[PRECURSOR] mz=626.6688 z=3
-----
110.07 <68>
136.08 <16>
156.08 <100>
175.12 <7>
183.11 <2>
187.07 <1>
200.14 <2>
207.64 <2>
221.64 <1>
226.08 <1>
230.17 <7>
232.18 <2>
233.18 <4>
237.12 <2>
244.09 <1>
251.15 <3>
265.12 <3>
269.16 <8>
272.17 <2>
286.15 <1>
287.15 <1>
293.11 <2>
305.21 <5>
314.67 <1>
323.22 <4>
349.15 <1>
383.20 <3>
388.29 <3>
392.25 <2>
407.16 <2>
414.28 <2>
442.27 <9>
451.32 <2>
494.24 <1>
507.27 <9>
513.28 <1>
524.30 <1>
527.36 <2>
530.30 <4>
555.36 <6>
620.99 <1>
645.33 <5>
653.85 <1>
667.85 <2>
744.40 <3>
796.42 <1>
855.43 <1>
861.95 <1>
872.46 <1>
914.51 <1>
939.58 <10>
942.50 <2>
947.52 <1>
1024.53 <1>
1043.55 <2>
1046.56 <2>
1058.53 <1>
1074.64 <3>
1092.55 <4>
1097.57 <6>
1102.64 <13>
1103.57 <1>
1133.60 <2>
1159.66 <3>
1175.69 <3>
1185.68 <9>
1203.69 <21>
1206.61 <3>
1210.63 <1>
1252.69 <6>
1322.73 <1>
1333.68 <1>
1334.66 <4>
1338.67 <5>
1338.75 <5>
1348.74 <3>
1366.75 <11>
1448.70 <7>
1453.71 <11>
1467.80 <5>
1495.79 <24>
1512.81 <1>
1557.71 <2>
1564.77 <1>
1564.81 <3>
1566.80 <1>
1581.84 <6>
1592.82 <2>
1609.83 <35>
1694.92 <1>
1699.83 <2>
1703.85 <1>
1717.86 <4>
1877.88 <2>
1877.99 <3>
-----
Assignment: [TMTpro]-SDK[TMTpro]YTYENLH 99%
Mods: a TMTpro tag on the N-terminus and a TMTpro tag on K3; Formula: C72[13C]14H130N16[15N]4O26; Monoisotopic mass: 1876.9816 Da; Mass error: +1.6 ppm; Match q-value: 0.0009; Protein: Myozenin-2 (MYOZ2, A0A9F2R268); Observed mass: 1876.985 Da; Residues whose order the peaks leave open: none
Fragment assignments: 156.08 -> y1; 110.07 -> Imm-H; 1609.83 -> b8; 1495.79 -> b7; 1203.69 -> b5; 136.08 -> Imm-Y; 1102.64 -> b4; 1366.75 -> b6; 939.58 -> b3; 1185.68 -> b5-H2O; 507.27 -> b2; 269.16 -> y2; 1581.84 -> a8; 1338.75 -> a6; 305.21 -> cleaved tag; 1467.80 -> a7; 265.12 -> internal-YT; 383.20 -> y3; 1074.64 -> a4; 251.15 -> y2-H2O; 1175.69 -> a5; 1348.74 -> b6-H2O; 1877.99 -> parent; 237.12 -> internal-YT-CO; 1592.82 -> b8-NH3; 392.25 -> b1; 293.11 -> internal-YE; 407.16 -> internal-YEN; 226.08 -> internal-EN-H2O; 244.09 -> internal-EN; 796.42 -> b8-H2O++; 620.99 -> parent-NH3+++; 494.24 -> y4-H2O

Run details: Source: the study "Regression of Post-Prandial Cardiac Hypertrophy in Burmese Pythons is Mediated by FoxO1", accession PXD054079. This one is from Python bivittatus. Experimental condition: material: heart ventricle tissue; mixed: pooled feeding timepoints (TMT multiplex). The digesting enzyme was trypsin. Data were collected on Q Exactive HF-X. Multiply charged fragments may be listed at their singly charged m/z, since the data were charge-deconvoluted.